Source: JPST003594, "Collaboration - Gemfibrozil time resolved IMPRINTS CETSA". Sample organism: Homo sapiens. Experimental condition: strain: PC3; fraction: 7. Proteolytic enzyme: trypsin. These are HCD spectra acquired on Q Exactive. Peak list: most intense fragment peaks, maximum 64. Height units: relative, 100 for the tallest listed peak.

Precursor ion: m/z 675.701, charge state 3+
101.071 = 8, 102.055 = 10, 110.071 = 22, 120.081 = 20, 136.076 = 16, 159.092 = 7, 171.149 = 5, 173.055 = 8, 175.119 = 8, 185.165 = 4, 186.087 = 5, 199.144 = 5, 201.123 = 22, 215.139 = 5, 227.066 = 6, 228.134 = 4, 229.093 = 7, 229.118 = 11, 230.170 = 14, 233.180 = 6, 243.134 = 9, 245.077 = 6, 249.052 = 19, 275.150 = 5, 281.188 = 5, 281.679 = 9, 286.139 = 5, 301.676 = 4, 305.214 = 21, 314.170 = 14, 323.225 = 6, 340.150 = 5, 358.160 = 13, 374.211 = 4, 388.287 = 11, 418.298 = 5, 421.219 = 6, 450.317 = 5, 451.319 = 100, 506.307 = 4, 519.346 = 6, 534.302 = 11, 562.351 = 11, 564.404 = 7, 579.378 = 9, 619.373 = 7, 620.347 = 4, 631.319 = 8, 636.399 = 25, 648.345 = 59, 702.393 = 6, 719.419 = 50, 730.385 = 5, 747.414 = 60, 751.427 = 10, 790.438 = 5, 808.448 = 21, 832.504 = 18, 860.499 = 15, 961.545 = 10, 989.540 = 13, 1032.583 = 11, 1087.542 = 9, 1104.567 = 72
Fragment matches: 451.319 = y1, 579.378 = y2, 636.399 = y3, 751.427 = y4, 808.448 = y5, 421.219 = b3, 534.302 = b4, 648.345 = b5, 747.414 = b6, 374.211 = b6++, 860.499 = b7, 989.540 = b8, 1104.567 = b9, 562.351 = y2-NH3, 281.679 = y2-NH3++, 619.373 = y3-NH3, 790.438 = y5-H2O, 631.319 = b5-NH3, 730.385 = b6-NH3, 1087.542 = b9-NH3, 506.307 = a4, 620.347 = a5, 719.419 = a6, 832.504 = a7, 961.545 = a8, 173.055 = int GD, 186.087 = int GQ, 201.123 = int DL-CO, 215.139 = int TL, 227.066 = int ED-H2O, 228.134 = int LN, 229.118 = int DL, 243.134 = int LE, 245.077 = int ED, 286.139 = int DLG, 340.150 = int LED-H2O, 358.160 = int LED, 101.071 = Imm-Q, 102.055 = Imm-E, 136.076 = Imm-Y, 305.214 = intact tag
First choice: RYTLNVLEDLGDGQK(+304.21) (prob. 0.99)
PTMs: a TMTpro tag on K15; Chemical formula: C82[13C]7H146N22[15N]2O29; Theoretical neutral mass: 2024.0863 Da; Explained intensity: 77%; Bonds covered: 12 of 14; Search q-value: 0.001; Protein match: Plastin-3 (PLS3, P13797); Protein positions: 504-518; Precursor neutral mass: 2024.081 Da; Residues the ladder does not order: R1-T3